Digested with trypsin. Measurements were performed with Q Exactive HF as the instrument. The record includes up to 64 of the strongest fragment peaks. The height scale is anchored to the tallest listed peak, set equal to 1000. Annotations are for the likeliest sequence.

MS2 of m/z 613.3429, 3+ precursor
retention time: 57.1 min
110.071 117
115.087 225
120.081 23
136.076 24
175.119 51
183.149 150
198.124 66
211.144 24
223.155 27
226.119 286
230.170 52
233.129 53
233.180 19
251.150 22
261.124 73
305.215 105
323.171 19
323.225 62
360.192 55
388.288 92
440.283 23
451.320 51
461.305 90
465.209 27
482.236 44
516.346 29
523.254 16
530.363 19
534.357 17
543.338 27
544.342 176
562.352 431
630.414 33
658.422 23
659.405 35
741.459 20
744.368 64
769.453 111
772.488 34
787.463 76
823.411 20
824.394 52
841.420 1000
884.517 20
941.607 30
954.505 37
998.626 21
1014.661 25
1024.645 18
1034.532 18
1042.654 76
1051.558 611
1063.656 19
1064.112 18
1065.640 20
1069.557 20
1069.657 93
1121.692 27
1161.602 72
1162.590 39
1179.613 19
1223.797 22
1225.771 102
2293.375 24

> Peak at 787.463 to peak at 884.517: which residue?
The gap is 97.054, which matches proline (P), residue mass 97.053.

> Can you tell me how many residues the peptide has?
Peptide length = 13 residues.

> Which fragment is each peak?
175.119  y1
482.236  y4
744.368  y6
841.420  y7
954.505  y8
1051.558  y9
1179.613  y10
562.352  b2
659.405  b3
787.463  b4
884.517  b5
465.209  y4-NH3
823.411  y7-H2O
824.394  y7-NH3
1034.532  y9-NH3
1161.602  y10-H2O
1162.590  y10-NH3
544.342  b2-H2O
769.453  b4-H2O
534.357  a2
183.149  int PI-CO
198.124  int PQ-CO
211.144  int PI
226.119  int PQ
233.129  int PY-CO
261.124  int PY
323.171  int PQP
360.192  int PYV
523.254  int PYVY
530.363  int K(+304.21)P
658.422  int K(+304.21)PQ
136.076  imm Y
305.215  tag ion

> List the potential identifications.
EK(+304.21)PQPIPYVYGSR (99%)

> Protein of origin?
Glucose-6-phosphate 1-dehydrogenase (G6pdx, P05370), residues 475 to 487.